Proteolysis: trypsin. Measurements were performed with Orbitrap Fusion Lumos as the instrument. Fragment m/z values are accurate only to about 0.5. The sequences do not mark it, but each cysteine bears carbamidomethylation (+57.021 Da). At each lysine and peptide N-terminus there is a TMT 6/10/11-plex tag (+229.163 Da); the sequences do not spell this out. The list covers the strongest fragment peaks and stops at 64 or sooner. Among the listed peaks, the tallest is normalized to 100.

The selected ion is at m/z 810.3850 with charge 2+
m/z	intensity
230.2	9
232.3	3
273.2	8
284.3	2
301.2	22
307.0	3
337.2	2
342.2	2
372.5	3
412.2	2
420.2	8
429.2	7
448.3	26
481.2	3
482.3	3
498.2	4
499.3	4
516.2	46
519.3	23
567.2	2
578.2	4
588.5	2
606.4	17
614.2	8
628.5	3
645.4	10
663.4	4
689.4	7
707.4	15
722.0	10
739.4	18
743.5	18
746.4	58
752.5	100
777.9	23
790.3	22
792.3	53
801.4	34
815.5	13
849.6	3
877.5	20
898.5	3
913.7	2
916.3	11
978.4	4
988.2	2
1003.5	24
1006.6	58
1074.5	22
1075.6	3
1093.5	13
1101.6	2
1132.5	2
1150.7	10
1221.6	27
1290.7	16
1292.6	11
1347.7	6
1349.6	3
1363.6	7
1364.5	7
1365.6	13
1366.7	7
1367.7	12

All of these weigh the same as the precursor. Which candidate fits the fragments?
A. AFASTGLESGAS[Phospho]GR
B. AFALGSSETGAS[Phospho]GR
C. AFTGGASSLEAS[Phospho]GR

Candidate A: AFASTGLESGAS[Phospho]GR.

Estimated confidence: 98%
Marked peaks: 232.3 -> y2; 273.2 -> a1; 301.2 -> b1 or y3-98; 429.2 -> y5-98; 448.3 -> b2; 516.2 -> y6-98; 519.3 -> b3; 606.4 -> b4; 614.2 -> y6; 645.4 -> y7-98; 689.4 -> b5-18; 707.4 -> b5; 746.4 -> b6-18; 801.4 -> p-18^2+; 815.5 -> y9-98; 849.6 -> a7; 877.5 -> b7; 1003.5 -> y11-98; 1006.6 -> b8; 1074.5 -> y12-98; 1093.5 -> b9; 1101.6 -> y11; 1132.5 -> b10-18; 1150.7 -> b10; 1221.6 -> y13-98 or b11; 1290.7 -> b12-98; 1347.7 -> b13-98